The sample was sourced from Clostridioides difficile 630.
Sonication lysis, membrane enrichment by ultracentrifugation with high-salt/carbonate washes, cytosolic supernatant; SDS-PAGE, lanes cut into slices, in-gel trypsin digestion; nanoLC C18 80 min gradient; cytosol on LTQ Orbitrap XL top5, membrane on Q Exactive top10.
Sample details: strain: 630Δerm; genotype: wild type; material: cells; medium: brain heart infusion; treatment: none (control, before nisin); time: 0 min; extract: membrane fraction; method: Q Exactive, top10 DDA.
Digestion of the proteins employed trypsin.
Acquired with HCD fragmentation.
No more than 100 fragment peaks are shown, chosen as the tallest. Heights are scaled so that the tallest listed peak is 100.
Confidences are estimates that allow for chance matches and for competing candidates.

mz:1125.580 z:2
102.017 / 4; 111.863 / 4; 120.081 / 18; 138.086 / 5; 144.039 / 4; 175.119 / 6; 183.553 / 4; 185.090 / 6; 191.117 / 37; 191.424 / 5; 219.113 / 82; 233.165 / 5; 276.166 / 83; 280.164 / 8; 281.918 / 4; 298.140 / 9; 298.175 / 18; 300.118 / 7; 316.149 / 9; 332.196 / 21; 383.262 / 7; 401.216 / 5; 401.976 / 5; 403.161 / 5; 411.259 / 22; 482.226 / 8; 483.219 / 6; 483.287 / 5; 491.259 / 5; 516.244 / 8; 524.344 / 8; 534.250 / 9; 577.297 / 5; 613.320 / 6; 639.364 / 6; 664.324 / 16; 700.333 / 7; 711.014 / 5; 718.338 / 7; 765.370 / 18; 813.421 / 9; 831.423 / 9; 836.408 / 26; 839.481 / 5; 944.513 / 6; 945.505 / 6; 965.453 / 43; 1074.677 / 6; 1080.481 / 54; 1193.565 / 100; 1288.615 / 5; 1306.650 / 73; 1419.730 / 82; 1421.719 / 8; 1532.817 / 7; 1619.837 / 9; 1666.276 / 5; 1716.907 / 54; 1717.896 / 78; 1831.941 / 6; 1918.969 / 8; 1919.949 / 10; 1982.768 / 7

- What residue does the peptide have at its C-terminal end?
  Arginine [R].

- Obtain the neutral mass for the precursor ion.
  2249.145 Da, from (m/z − 1.00728) × 2.

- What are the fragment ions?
  - 175.119: y1+ +R
- 276.166: y2+ +T
- 577.297: y5+ +SVD
- 664.324: y6+ +S
- 765.370: y7+ +T
- 836.408: y8+ +A
- 965.453: y9+ +E
- 1080.481: y10+ +D
- 1193.565: y11+ +L
- 1306.650: y12+ +I
- 1419.730: y13+ +L
- 1532.817: y14+ +I
- 1619.837: y15+ +S
- 1716.907: y16+ +P
- 1831.941: y17+ +D
- 1918.969: y18+ +S
- 219.113: b2+ +AF
- 332.196: b3+ +I
- 534.250: b5+ +SD
- 718.338: b7+ +PS
- 831.423: b8+ +I
- 944.513: b9+ +L
- 401.216: b4-H2O+
- 516.244: b5-H2O+
- 700.333: b7-H2O+
- 813.421: b8-H2O+
- 191.117: a2+
- 185.090: int(PS)
- 280.164: int(PSI-H2O)
- 298.140: int(ISD-H2O)
- 298.175: int(PSI)
- 300.118: int(SDP)
- 316.149: int(ISD)
- 411.259: int(PSIL)
- 524.344: int(PSILI)
- 120.081: Imm-F
- 1717.896: y16+ 13C

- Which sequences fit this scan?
  AFISDPSILILDEATSSVDTR
Estimated probability: 99%

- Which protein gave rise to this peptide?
  ABC-type transport system, multidrug-family ATP-binding/permease protein (CD630_28170, Q183Q0), residues 504 to 524.

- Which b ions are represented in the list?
  b2, b3, b5, b7, b8 and b9.

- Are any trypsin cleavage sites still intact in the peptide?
  Zero missed sites.